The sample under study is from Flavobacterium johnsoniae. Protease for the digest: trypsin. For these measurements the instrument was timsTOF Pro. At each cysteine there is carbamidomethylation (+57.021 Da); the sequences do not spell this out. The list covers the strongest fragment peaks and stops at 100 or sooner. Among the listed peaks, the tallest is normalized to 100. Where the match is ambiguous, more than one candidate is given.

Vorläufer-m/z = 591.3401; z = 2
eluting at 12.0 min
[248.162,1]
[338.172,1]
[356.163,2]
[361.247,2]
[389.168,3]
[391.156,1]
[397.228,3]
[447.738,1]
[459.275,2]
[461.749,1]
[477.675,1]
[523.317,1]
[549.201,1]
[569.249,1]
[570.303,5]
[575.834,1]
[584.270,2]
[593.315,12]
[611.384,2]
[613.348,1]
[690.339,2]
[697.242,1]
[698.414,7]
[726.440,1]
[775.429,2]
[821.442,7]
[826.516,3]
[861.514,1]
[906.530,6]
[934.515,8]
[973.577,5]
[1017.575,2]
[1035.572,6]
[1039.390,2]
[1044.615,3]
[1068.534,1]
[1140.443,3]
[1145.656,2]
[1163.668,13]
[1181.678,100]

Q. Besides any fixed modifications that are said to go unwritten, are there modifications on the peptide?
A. No, none to report.

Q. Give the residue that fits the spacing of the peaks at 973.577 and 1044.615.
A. The residue mass of alanine (A) is 71.037, which matches the gap of 71.038.

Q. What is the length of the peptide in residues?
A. The peptide is 10 residues long.

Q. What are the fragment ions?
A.
1181.678,prec
934.515,b8
821.442,b7
698.414,y6
906.530,a8
1035.572,b9
973.577,y8
1044.615,y9
826.516,y7
1017.575,b9-18
611.384,y5
361.247,y3
690.339,b6-18
248.162,y2

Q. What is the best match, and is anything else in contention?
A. HAFKSHILTK
Est. probability: 99%

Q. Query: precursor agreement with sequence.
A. That is an error of -5.1 ppm, since the calculated m/z is 591.3431.

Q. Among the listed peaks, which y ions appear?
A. y2, y3, y5, y6, y7, y8 and y9.

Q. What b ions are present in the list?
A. b7, b8 and b9.